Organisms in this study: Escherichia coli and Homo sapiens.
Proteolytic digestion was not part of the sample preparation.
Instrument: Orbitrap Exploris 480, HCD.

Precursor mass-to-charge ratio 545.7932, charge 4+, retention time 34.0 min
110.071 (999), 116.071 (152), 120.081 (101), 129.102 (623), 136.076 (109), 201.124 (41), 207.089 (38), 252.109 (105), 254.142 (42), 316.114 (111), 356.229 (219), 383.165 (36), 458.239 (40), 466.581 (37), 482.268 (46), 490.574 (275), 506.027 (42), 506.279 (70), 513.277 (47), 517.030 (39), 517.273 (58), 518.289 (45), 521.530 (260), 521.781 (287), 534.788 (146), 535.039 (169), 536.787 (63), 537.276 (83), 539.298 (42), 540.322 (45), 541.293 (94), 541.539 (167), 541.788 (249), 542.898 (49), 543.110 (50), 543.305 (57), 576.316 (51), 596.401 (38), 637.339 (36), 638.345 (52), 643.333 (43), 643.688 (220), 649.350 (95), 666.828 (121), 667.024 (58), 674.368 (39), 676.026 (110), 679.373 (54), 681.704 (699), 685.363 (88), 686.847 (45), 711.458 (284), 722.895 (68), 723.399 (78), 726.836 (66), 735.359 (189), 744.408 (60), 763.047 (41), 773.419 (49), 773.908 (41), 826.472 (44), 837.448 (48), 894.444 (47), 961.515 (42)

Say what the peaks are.
110.071 → imm(H)
116.071 → y1
120.081 → imm(F)
252.109 → b2
254.142 → b4^2+
356.229 → y6^2+
482.268 → y12^3+
490.574 → b12^3+
540.322 → y9^2+
541.293 → precursor-18^4+
541.539 → precursor-17^4+
541.788 → precursor-17^4+ isotope
643.688 → y16^3+
679.373 → y11^2+
681.704 → y17^3+
711.458 → y6
722.895 → y12^2+
723.399 → y12^2+ isotope
726.836 → b12-17^2+
735.359 → b12^2+
773.419 → y13^2+
826.472 → y7
837.448 → y14^2+

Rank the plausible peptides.
HNVRQTSMFPRDPKRLTP (confidence 99%)

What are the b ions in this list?
b2, b4 and b12.

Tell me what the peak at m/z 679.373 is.
m/z 679.373 is y11^2+: the last 11 residues (MFPRDPKRLTP), charge 2+.

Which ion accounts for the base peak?
Peak m/z 110.071 -> imm(H): the immonium ion of histidine.

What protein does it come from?
Aspartate--tRNA ligase, cytoplasmic (DARS1, P14868, Homo sapiens), residues 484 to 501.